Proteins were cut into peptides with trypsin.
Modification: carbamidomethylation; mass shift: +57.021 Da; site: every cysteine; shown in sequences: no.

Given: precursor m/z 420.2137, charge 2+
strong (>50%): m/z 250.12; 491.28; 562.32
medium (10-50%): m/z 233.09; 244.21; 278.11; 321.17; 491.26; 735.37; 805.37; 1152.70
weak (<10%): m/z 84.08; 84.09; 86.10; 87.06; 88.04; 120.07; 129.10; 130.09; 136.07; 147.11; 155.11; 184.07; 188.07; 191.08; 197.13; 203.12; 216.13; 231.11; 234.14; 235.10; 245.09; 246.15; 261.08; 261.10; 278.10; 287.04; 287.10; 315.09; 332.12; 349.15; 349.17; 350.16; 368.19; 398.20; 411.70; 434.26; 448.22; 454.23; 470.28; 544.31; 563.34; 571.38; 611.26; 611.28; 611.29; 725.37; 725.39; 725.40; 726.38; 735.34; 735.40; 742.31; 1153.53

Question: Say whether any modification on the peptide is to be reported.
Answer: No, none.

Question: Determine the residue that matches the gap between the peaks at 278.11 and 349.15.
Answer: Between the peaks lies a gap of 71.04, matching alanine (A), for which the residue mass is 71.04.

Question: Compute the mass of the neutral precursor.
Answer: First m/z − 1.00728, then × 2: 838.413 Da.

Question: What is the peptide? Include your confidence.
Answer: NYAGISSK
Assignment confidence: almost certain, 99%

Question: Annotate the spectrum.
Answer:
  86.10 imm. L/I
  87.06 a1
  130.09 y1-NH3
  250.12 a2
  261.08 b2-NH3
  278.11 b2
  321.17 y3
  332.12 b3-NH3
  349.15 b3
  411.70 precursor-NH3²⁺
  434.26 y4
  491.28 y5
  544.31 y6-H2O
  562.32 y6
  725.39 y7